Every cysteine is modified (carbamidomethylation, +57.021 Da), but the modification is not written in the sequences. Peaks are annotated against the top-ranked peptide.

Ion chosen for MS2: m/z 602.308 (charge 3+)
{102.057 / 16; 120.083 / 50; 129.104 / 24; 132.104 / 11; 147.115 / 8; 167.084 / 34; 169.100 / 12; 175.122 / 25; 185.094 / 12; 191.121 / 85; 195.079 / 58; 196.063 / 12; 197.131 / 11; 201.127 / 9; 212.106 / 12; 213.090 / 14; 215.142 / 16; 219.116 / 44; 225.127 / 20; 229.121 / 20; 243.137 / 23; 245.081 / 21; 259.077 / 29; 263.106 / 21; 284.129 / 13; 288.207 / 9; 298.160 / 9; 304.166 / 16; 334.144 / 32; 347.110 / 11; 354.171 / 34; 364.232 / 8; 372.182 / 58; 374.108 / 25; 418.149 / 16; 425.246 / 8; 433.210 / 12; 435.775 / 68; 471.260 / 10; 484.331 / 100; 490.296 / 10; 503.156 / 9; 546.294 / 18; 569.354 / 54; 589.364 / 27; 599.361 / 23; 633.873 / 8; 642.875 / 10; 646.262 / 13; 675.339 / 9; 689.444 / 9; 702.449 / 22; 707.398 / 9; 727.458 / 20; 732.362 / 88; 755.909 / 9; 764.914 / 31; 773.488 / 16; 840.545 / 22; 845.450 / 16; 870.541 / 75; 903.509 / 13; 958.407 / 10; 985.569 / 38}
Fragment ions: [(175.122, "y1 +R"), (484.331, "y4 +PIV"), (599.361, "y5 +D"), (727.458, "y6 +K"), (364.232, "y6(2+)"), (840.545, "y7 +L"), (642.875, "y10(2+) +EW[+15.9949]L"), (707.398, "y11(2+) +E"), (764.914, "y12(2+) +D"), (569.354, "y9-H2O(2+)"), (633.873, "y10-H2O(2+)"), (755.909, "y12-H2O(2+)"), (213.090, "b2-CH4SO"), (259.077, "b2-H2O"), (374.108, "b3-H2O"), (503.156, "b4-H2O"), (102.057, "a1"), (425.246, "internal DPIV")]
Interpretation: EM[+15.9949]DEEW[+15.9949]LLKDPIVR (moderate, 70%)
Neutral mass: 1803.902 Da

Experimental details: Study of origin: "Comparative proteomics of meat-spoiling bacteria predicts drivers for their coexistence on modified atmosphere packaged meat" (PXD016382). Sample conditions: material: bacterial cells; medium: meat simulation medium; time: exponential growth phase. The protease used was trypsin. The spectra come from Q Exactive HF-X, and fragmentation was by HCD.